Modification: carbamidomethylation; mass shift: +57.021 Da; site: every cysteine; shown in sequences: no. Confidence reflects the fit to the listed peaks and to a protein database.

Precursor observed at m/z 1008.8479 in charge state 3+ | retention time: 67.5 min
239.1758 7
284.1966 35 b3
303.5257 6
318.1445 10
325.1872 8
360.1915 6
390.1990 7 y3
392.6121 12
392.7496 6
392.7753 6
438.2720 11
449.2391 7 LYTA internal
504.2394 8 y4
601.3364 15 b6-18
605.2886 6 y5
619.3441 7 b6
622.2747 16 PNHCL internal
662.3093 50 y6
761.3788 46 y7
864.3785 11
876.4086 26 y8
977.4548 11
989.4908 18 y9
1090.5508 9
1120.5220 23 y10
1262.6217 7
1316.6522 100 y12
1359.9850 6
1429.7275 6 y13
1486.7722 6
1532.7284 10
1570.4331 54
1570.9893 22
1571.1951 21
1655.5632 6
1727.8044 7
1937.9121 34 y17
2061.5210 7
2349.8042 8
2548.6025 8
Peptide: AVLYTALGGLQPNHCLPVMLDVGTNNEK
Match probability: 90%
Mods: only the fixed ones
Formula: C132H214N36O41S2
Calculated mass: 3023.5209 Da
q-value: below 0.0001
Protein match: Putative malic enzyme (A0A3Q0KMA4)
Location: 179-206
Species: Schistosoma mansoni
Precursor neutral mass: 3023.522 Da
Residues the ladder does not order: A1-L3, Y4-A6, L7-Q11, P12-C15, P17-V18, N26-K28

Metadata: Sample: Schistosoma mansoni. Conditions of this sample: material: esophageal fragment; time: adult, 45 days after mouse infection. Proteins were subjected to digestion with trypsin.